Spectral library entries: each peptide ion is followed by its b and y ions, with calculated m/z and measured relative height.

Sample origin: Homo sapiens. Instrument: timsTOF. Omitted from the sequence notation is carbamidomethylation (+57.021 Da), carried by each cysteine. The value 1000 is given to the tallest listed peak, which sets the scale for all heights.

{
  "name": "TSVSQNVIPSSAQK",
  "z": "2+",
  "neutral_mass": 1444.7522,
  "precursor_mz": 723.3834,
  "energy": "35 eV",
  "mz": [288.155, 346.208, 433.241, 503.246, 520.273, 617.289, 617.325, 716.357, 730.409, 829.441, 829.478, 926.494, 943.521, 1013.526, 1071.579, 1158.611, 1257.680],
  "I": [322, 195, 360, 261, 124, 231, 1000, 203, 170, 170, 437, 228, 157, 137, 181, 154, 286],
  "annotation": ["b3", "y3", "y4", "b5", "y5", "b6", "y6", "b7", "y7", "b8", "y8", "b9", "y9", "b10", "y10", "y11", "y12"]
}

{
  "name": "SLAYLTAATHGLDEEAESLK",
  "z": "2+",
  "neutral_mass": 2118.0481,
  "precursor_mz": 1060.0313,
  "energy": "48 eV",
  "mz": [347.229, 435.224, 476.271, 548.308, 649.356, 791.430, 805.394, 920.421, 1029.536, 1086.558, 1090.526, 1314.669, 1328.633, 1571.755],
  "I": [279, 492, 598, 1000, 910, 394, 385, 254, 574, 426, 402, 688, 484, 287],
  "annotation": ["y3", "b4", "y4", "b5", "b6", "b8", "y7", "y8", "b10", "b11", "y10", "b13", "y12", "y15"]
}

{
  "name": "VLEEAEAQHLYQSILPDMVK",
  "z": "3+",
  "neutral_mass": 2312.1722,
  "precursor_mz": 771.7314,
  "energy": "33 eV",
  "mz": [246.181, 342.202, 471.245, 504.243, 542.282, 589.301, 702.385, 749.862, 786.416, 815.470, 821.935, 870.420, 902.502, 921.975, 986.496, 1030.560, 1051.017, 1107.559],
  "I": [246, 408, 458, 761, 669, 472, 437, 704, 726, 838, 528, 831, 352, 662, 810, 275, 1000, 599],
  "annotation": ["y2", "b3", "b4", "b9 2+", "b5", "y5", "y6", "b13 2+", "y13 2+", "y7", "y14 2+", "b8", "y8", "y16 2+", "y17 2+", "y9", "y18 2+", "y19 2+"]
}

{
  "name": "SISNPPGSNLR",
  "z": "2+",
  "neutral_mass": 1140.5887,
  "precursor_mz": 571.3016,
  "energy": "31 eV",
  "mz": [201.123, 288.155, 402.198, 489.278, 499.251, 546.299, 643.352, 740.357, 740.405, 854.448, 941.480],
  "I": [165, 133, 165, 173, 301, 160, 606, 146, 1000, 271, 410],
  "annotation": ["b2", "b3", "b4", "y4", "b5", "y5", "y6", "b8", "y7", "y8", "y9"]
}

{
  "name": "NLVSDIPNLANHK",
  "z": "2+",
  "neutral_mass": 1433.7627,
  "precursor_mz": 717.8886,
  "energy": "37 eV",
  "mz": [228.134, 327.203, 414.235, 469.252, 642.346, 793.432, 906.516, 1021.543, 1108.575, 1207.643],
  "I": [1000, 376, 252, 266, 408, 693, 326, 261, 220, 211],
  "annotation": ["b2", "b3", "b4", "y4", "b6", "y7", "y8", "y9", "y10", "y11"]
}

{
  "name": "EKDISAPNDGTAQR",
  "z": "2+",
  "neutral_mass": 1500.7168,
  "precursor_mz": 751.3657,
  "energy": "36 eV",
  "mz": [258.145, 373.172, 475.262, 486.256, 532.284, 573.288, 644.325, 647.311, 761.354, 855.421, 858.406, 929.444, 970.448, 1016.476, 1128.517, 1129.560, 1244.587],
  "I": [967, 851, 645, 421, 818, 595, 859, 694, 463, 322, 1000, 570, 438, 934, 901, 446, 380],
  "annotation": ["b2", "b3", "y4", "b4", "y5", "b5", "b6", "y6", "y7", "b8", "y8", "y9", "b9", "y10", "b11", "y11", "y12"]
}

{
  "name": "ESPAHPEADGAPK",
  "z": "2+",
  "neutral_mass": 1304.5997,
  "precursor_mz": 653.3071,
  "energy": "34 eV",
  "mz": [314.135, 372.224, 385.172, 522.231, 619.283, 687.331, 784.384, 819.363, 921.442, 934.390, 992.480, 1062.449, 1159.501],
  "I": [697, 750, 841, 689, 568, 742, 553, 1000, 258, 409, 705, 500, 379],
  "annotation": ["b3", "y4", "b4", "b5", "b6", "y7", "y8", "b8", "y9", "b9", "y10", "b11", "b12"]
}

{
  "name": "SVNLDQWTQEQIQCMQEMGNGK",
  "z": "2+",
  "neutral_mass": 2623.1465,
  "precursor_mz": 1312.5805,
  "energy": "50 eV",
  "mz": [301.151, 375.199, 506.239, 529.262, 635.282, 657.320, 763.340, 843.400, 894.381, 1054.411, 1182.470, 1201.548, 1552.655, 1680.714],
  "I": [812, 760, 906, 812, 458, 698, 896, 719, 646, 938, 1000, 385, 552, 583],
  "annotation": ["b3", "y4", "y5", "b5", "y6", "b6", "y7", "b7", "y8", "y9", "y10", "b10", "y13", "y14"]
}

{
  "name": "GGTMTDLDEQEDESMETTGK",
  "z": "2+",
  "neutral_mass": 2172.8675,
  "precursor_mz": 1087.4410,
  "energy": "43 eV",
  "mz": [535.272, 676.297, 753.345, 791.324, 920.367, 1254.515, 1292.495, 1639.610],
  "I": [630, 412, 546, 563, 1000, 689, 521, 353],
  "annotation": ["y5", "b7", "y7", "b8", "b9", "y11", "b12", "b15"]
}